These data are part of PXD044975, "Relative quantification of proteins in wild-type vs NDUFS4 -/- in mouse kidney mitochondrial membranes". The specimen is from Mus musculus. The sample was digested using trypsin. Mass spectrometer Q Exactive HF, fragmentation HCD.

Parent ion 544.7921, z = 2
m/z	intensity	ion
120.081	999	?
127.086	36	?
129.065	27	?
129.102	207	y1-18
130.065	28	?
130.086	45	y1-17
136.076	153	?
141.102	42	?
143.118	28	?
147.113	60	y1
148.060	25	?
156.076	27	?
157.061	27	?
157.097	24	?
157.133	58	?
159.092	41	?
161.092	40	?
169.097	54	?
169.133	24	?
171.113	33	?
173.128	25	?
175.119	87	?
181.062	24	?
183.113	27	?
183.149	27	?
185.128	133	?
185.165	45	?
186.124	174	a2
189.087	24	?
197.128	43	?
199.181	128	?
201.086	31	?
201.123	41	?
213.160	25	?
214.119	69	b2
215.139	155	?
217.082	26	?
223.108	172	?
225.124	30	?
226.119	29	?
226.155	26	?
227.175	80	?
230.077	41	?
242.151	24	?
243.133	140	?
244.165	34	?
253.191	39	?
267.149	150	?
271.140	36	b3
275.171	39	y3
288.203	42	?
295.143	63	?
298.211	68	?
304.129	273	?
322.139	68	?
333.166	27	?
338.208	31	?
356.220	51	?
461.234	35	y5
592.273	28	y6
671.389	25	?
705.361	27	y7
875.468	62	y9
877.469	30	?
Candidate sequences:
1. NVGLLMGEAGK [90%]
Matched intensity: 17%; Backbone bonds with an ion: 7 of 10; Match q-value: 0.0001; Protein match: Very long-chain specific acyl-CoA dehydrogenase, mitochondrial (Acadvl, P50544); Organism: Mus musculus; Measured neutral mass: 1087.570 Da; Stretches of unproven order: N1-V2, G7-E8, A9-G10